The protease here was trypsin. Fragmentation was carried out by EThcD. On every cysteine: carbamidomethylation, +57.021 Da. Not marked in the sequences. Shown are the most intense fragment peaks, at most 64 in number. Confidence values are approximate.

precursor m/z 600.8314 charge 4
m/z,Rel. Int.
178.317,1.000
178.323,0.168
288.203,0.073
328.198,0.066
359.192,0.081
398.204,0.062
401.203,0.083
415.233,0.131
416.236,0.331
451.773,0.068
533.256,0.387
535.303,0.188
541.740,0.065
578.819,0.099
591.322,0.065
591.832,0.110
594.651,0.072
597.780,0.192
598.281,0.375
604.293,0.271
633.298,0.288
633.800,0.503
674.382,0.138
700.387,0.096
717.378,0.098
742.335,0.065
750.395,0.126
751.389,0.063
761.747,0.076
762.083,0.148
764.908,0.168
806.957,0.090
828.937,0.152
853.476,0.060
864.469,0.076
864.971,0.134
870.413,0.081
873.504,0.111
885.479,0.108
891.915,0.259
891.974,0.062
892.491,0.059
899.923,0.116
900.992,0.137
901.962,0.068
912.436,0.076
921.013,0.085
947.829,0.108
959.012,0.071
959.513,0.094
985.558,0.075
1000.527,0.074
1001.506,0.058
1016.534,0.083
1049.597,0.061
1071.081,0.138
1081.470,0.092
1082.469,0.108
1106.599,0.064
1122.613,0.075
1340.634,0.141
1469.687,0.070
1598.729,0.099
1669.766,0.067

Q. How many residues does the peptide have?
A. It contains 21 residues.

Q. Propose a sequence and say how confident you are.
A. TAADGKLDWKKPAEQLFNLVR (0.99)

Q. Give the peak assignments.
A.
873.504: z7
806.957: z13^2
864.469: z14^2
921.013: z15^2
1071.081: z18^2
1106.599: z19^2
761.747: z20^3
674.382: c7
700.387: c13^2
764.908: c14^2
828.937: c15^2
885.479: c16^2
959.012: c17^2
762.083: z20^3 iso1
864.971: z14^2 iso1
959.513: c17^2 iso1

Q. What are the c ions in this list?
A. c7, c13, c14, c15, c16 and c17.

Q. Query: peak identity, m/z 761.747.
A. The identity of the m/z 761.747 peak is z20^3: the last 20 residues (AADGKLDWKKPAEQLFNLVR), charge 3+.

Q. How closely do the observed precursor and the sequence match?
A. Calculation gives m/z 600.8313, hence an error of +0.2 ppm.

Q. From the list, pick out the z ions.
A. z7, z13, z14, z15, z18, z19 and z20.